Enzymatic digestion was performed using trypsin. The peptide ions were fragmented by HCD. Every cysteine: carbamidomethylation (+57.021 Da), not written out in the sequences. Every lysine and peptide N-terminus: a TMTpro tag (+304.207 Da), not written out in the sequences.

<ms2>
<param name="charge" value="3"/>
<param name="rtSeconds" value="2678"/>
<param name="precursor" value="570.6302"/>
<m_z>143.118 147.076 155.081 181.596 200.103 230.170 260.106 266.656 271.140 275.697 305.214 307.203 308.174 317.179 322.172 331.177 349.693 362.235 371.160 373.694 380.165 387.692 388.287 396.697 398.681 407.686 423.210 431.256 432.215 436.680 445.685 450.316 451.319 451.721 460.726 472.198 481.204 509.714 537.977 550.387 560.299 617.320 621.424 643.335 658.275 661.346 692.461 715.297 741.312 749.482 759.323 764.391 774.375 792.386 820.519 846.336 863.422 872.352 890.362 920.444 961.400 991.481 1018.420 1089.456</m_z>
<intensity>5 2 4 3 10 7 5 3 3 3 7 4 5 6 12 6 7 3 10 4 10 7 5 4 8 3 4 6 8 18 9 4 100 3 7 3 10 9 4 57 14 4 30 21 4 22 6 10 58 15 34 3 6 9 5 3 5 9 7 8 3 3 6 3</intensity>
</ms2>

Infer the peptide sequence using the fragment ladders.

Precursor m/z = 570.6302, charge = 3+, neutral mass = 1708.869 Da.

y fragments, read from the C-terminus, starting with one water and one proton (19.018):
y1 451.319: +432.301 = K(+304.21)
y2 550.387: +99.068 = V
y3 621.424: +71.037 = A
y4 692.461: +71.037 = A
y5 749.482: +57.021 = G
y6 820.519: +71.037 = A
Subtract the last y ion from the whole peptide (MH+): 889.36 = an unread stretch

b ladder (N-terminus first), start = proton (1.007):
b1 362.235: +361.228 = G with the terminal +304.21
b ion 658.275: +296.040 = an unread stretch
b ion 759.323: +101.048 = T
b ion 890.362: +131.039 = M
b ion 961.400: +71.038 = A
b ion 1018.420: +57.020 = G
b ion 1089.456: +71.036 = A
Last b ion to whole peptide (MH+, less water): 602.41 = an unread stretch

These steps get as far as G<296.040>TMAGAAVK, leaving the gaps open.

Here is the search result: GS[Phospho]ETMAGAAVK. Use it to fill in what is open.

296.040: S[Phospho]E, 296.041 by calculation
Total: 1708.872 Da calculated, 1708.869 Da from the precursor.

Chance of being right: 99%
Fragment ions:
200.103  AGA internal
260.106  MAG internal
271.140  AGAA internal
275.697  y2++
305.214  tag ion
362.235  b1
431.256  b2-H3PO4
451.319  y1
550.387  y2
560.299  b3-H3PO4
621.424  y3
658.275  b3
661.346  b4-H3PO4
692.461  y4
741.312  b4-H2O
749.482  y5
759.323  b4
792.386  b5-H3PO4
820.519  y6
863.422  b6-H3PO4
872.352  b5-H2O
890.362  b5
920.444  b7-H3PO4
961.400  b6
991.481  b8-H3PO4
1018.420  b7
1089.456  b8